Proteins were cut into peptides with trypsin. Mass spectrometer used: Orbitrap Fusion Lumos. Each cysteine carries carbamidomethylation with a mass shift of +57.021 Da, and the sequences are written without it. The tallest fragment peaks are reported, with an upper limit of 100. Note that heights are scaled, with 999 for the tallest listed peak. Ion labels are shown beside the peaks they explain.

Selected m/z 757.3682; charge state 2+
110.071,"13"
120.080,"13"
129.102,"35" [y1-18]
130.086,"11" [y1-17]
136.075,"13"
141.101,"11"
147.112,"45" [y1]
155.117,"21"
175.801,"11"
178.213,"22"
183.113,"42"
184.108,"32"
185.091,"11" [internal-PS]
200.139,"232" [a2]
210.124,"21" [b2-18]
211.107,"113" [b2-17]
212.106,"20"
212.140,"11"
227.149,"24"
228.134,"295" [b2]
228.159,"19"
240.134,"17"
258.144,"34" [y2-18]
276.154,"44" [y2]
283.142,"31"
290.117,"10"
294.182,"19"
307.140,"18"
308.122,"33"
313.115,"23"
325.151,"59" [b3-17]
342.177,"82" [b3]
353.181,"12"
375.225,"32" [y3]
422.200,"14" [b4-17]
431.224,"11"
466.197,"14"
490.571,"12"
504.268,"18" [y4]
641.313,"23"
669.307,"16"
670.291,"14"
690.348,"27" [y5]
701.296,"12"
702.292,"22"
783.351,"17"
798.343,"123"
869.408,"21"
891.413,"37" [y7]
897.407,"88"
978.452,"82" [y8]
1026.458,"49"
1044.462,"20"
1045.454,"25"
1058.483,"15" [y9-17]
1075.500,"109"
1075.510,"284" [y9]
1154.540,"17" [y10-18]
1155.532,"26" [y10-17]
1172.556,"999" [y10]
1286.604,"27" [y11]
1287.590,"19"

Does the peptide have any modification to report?
No modification to report.

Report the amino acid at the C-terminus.
Lysine, written K.

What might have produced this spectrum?
NLNPPSSNWEVEK
Confidence in the match: very high